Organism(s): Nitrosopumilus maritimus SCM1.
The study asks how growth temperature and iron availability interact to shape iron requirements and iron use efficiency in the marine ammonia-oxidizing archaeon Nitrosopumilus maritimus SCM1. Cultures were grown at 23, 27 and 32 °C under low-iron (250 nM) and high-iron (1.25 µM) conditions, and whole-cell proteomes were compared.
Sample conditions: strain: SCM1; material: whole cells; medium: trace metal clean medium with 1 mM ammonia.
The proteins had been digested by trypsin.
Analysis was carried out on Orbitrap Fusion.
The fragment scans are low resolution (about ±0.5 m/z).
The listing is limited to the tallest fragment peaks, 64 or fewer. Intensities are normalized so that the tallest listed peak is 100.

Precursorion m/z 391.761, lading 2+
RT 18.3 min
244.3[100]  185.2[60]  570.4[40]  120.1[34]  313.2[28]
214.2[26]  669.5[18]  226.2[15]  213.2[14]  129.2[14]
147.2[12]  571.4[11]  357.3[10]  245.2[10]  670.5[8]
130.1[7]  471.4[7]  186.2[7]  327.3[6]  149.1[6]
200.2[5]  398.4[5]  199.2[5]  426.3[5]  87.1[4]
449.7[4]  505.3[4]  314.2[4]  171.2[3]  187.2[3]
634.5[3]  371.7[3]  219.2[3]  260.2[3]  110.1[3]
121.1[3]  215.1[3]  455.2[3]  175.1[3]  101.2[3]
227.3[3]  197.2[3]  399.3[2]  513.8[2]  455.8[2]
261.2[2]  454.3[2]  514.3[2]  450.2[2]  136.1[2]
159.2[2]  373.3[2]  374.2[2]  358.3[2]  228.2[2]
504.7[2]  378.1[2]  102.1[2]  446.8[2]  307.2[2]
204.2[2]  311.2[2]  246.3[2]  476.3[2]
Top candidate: IVVNIPK (confidence 0.99)
Modified residues: none
Monoisotopic mass: 781.5062 Da
Matched intensity: 58%
Bonds covered: 6 of 6
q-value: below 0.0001
Residues the ladder does not order: none
Peak identities:
244.3: y2
185.2: a2
570.4: y5
669.5: y6
226.2: y2-H2O
213.2: b2
129.2: y1-H2O
147.2: y1
571.4: y5 isotope
357.3: y3
670.5: y6 isotope
471.4: y4
398.4: a4
426.3: b4
454.3: y4-NH3
358.3: y3 isotope